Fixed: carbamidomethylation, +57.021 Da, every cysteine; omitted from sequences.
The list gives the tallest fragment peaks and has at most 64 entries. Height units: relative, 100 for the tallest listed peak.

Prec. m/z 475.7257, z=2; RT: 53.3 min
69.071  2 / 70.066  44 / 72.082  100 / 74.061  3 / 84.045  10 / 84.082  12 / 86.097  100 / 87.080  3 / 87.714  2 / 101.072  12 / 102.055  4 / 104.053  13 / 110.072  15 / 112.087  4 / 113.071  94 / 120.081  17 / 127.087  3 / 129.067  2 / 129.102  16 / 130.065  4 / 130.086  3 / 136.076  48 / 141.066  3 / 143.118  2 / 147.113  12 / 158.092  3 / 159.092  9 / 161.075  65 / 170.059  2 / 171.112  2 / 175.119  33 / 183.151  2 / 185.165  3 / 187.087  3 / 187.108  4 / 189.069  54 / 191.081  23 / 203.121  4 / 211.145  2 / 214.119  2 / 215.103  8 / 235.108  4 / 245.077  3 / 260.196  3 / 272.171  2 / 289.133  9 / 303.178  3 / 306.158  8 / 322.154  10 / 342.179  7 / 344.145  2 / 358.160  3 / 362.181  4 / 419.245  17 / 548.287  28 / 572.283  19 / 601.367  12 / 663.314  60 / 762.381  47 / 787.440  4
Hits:
1. GMVDEIMR [almost certain, 99%]
Modified residues: none; Chemical formula: C38H67N11O13S2; Calculated monoisotopic mass: 949.4361 Da; Mass error: +0.8 ppm; Bond coverage: 6 of 7; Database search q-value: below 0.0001; Protein: ABC transporter related protein (Pden_1804, A1B307)
Assignments: immonium V 72.08, immonium E-H2O 84.05, immonium L/I 86.10, immonium E 102.06, immonium M 104.05, immonium R-NH3 112.09, y1-NH3+ 158.09, a2+ 161.08, y1+ 175.12, internal VD-CO 187.11, b2+ 189.07, internal VD 215.10, internal DE 245.08, y2-NH3+ 289.13, y2+ 306.16, internal VDE 344.15, internal DEI 358.16, y3+ 419.25, y4+ 548.29, y5+ 663.31, y6+ 762.38

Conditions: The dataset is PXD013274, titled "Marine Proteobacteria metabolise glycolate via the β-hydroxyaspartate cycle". Sampled organism(s): Paracoccus denitrificans PD1222. Experimental condition: strain: PD1222; material: cells; time: mid-exponential phase; extract: SDS lysate, tryptic peptides (SP3). The digest was prepared with trypsin. Instrument for these spectra: Q Exactive.